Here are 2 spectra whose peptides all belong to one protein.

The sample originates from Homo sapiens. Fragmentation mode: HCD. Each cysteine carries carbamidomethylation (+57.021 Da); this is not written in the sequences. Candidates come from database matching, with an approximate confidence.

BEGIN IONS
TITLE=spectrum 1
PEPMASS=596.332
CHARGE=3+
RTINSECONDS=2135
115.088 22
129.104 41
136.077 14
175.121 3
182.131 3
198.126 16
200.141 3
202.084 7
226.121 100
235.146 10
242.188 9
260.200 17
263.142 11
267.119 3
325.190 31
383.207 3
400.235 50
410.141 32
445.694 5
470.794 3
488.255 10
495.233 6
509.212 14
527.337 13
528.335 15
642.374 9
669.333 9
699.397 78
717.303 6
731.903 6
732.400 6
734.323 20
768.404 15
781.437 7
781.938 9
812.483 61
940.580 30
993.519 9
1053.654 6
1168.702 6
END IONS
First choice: PQVYMDIKIGNKPAGR
Reliability: 99%
Alternatives: n/a
Identified fragments:
mz,ion
136.077,imm. Y
175.121,y1
198.126,a2
226.121,b2
235.146,int(VY-28)
242.188,int(IK)
263.142,int(VY)
325.190,b3
383.207,y4-17
400.235,y4
410.141,int(YMD)
470.794,y9(2+)
488.255,b4
509.212,int(VYMD)
527.337,y10(2+)
528.335,y5
642.374,y6
699.397,y7
717.303,b6-17
731.903,y13(2+)
732.400,y13(2+)+i
734.323,b6
781.437,y14(2+)
781.938,y14(2+)+i
812.483,y8
940.580,y9
1168.702,y11

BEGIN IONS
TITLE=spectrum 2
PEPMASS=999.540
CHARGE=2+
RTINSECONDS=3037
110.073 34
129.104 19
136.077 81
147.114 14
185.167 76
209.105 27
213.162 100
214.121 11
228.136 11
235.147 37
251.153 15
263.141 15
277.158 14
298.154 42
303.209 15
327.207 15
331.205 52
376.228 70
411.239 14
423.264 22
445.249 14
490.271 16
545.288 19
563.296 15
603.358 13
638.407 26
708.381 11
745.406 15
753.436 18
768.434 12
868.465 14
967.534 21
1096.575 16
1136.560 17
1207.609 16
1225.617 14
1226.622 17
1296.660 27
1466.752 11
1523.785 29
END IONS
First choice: VLYVGGLAEEVDDKVLHAA
Reliability: 99%
Alternatives: n/a
Identified fragments:
mz,ion
110.073,imm. H
136.077,imm. Y
185.167,a2
209.105,int(HA)
213.162,b2
214.121,int(VGG)
228.136,int(GGL)
235.147,int(YV-28)
251.153,int(LH)
263.141,int(YV)
277.158,int(LY)
298.154,y3
327.207,int(VGGL)
376.228,b3
411.239,y4
638.407,y6
753.436,y7
868.465,y8
967.534,y9
1096.575,y10
1207.609,y11-18
1225.617,y11
1226.622,y11+i
1296.660,y12
1466.752,y14
1523.785,y15

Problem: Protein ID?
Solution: Peptidyl-prolyl cis-trans isomerase E (PPIE, Q9UNP9).

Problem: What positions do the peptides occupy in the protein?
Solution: VLYVGGLAEEVDDKVLHAA (7-25), PQVYMDIKIGNKPAGR (140-155).

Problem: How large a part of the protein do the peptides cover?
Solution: The peptides cover 35 of the 301 residues, i.e. 12%.